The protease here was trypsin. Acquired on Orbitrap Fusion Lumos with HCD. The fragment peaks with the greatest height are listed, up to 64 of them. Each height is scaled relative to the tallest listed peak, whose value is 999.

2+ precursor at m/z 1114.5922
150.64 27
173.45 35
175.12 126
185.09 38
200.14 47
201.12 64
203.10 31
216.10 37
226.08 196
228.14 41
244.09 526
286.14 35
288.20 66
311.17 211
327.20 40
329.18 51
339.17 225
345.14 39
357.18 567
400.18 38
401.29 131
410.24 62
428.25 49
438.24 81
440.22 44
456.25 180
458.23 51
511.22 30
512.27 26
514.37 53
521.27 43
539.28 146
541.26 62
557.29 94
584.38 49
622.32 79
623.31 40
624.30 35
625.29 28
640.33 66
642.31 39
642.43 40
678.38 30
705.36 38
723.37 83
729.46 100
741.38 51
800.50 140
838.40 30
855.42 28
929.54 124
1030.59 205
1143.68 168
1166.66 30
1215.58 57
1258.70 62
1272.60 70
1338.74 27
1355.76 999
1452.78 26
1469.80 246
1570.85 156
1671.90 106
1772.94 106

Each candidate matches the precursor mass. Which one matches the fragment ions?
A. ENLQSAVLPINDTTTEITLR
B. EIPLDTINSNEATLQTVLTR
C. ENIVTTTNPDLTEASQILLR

(C)
Matched ions (b and y): 4 for A, 1 for B and 21 for C.

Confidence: high
Matched peaks: 175.12 -> y1, 185.09 -> internal-TT-H2O, 200.14 -> internal-NI-CO, 201.12 -> internal-VT, 203.10 -> internal-TT, 216.10 -> a2, 226.08 -> b2-H2O, 228.14 -> internal-NI, 244.09 -> b2, 288.20 -> y2, 327.20 -> internal-NIV, 329.18 -> a3, 339.17 -> b3-H2O, 357.18 -> b3, 401.29 -> y3, 428.25 -> a4, 438.24 -> b4-H2O, 440.22 -> internal-NPDL, 456.25 -> b4, 514.37 -> y4, 539.28 -> b5-H2O, 557.29 -> b5, 640.33 -> b6-H2O, 642.43 -> y5, 678.38 -> y12 2+, 729.46 -> y6, 741.38 -> b7-H2O, 800.50 -> y7, 855.42 -> b8-H2O, 929.54 -> y8, 1030.59 -> y9, 1143.68 -> y10, 1258.70 -> y11, 1355.76 -> y12, 1452.78 -> y13-NH3, 1469.80 -> y13, 1570.85 -> y14, 1671.90 -> y15, 1772.94 -> y16